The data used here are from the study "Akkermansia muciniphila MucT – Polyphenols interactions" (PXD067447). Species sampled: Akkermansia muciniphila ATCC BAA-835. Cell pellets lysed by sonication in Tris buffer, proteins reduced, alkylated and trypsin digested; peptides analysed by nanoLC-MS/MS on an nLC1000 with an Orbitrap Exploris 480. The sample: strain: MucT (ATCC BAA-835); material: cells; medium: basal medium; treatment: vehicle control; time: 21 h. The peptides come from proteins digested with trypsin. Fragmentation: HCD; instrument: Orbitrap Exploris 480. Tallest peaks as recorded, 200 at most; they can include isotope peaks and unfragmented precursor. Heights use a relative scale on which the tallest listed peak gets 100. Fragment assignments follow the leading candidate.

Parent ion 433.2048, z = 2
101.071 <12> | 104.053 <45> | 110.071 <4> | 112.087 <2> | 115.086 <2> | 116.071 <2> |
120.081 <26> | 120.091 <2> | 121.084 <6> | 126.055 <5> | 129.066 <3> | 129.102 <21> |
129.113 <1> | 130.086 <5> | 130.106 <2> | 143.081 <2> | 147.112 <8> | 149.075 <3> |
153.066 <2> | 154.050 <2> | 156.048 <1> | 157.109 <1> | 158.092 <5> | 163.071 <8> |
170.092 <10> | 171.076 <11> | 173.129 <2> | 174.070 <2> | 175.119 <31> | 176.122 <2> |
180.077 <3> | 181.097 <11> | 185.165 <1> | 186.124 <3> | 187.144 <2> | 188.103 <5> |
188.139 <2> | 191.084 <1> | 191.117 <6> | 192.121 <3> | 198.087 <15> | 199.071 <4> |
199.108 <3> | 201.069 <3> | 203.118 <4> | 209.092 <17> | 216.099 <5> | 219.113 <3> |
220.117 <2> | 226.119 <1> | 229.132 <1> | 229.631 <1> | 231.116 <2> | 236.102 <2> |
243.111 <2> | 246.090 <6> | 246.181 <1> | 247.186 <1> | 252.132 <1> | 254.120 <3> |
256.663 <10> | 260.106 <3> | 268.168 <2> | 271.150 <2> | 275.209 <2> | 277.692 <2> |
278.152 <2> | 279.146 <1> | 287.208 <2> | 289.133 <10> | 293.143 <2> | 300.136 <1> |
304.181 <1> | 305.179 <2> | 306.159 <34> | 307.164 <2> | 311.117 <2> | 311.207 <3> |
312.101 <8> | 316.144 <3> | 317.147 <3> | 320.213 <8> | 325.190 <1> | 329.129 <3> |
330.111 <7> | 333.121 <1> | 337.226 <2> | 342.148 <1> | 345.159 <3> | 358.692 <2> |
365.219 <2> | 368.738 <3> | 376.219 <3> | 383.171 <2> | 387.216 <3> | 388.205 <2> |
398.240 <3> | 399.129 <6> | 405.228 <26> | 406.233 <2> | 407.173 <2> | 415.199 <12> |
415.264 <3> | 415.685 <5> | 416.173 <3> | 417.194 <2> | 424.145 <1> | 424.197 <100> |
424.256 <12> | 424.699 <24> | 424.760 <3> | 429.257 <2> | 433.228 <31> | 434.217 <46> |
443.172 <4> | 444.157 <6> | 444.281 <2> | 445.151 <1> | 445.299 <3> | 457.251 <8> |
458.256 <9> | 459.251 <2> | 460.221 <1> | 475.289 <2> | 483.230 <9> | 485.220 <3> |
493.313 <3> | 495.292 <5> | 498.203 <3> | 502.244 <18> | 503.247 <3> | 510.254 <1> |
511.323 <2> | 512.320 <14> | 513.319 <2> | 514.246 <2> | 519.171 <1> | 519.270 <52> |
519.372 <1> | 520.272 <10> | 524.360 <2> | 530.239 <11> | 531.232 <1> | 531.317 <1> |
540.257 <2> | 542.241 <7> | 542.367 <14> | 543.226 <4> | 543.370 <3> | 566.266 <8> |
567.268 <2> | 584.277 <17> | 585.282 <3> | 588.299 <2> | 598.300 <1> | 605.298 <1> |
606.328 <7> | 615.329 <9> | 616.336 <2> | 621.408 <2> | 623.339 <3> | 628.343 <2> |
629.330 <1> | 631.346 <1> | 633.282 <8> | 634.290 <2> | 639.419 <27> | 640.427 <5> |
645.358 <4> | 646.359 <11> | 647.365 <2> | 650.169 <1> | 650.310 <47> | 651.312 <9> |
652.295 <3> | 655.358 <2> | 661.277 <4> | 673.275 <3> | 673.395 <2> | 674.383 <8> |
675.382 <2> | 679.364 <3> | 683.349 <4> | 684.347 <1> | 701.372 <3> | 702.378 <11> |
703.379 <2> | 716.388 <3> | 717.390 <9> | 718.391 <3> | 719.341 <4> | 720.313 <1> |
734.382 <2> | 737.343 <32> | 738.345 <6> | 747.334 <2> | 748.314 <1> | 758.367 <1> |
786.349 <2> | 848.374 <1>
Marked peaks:
424.197,p-H2O++
519.270,y4+
650.310,y5+
104.053,imm. M
306.159,y2+
737.343,y6+
175.119,y1+
405.228,y3+
424.699,p-H2O++ isotope
502.244,y4-NH3+
198.087,b2-H2O+
101.071,a1+
520.272,y4+ isotope
289.133,y2-NH3+
651.312,y5+ isotope
633.282,y5-NH3+
542.241,b5-H2O+
330.111,b3-NH3+
246.090,internal MN
738.345,y6+ isotope
444.157,b4-NH3+
158.092,y1-NH3+
188.103,a2+
216.099,b2+
199.071,b2-NH3+
443.172,b4-H2O+
543.226,b5-NH3+
345.159,internal MNV
673.275,b6-H2O+
503.247,y4-NH3+ isotope
329.129,b3-H2O+
387.216,y3-H2O+
307.164,y2+ isotope
112.087,imm. R-NH3
406.233,y3+ isotope
231.116,internal VM
176.122,y1+ isotope
388.205,y3-NH3+
634.290,y5-NH3+ isotope
720.313,y6-NH3+
157.109,y1-H2O+
129.113,imm. R
333.121,internal SMN
Peptide: QSMNVMR
Confidence in the match: 0.99
Modified residues: none | Chemical formula: C33H60N12O11S2 | Calculated monoisotopic mass: 864.3946 Da | Explained intensity: 44% | Bond coverage: 6 of 6 | Neutral mass: 864.395 Da | Order not fixed by the main ion series: none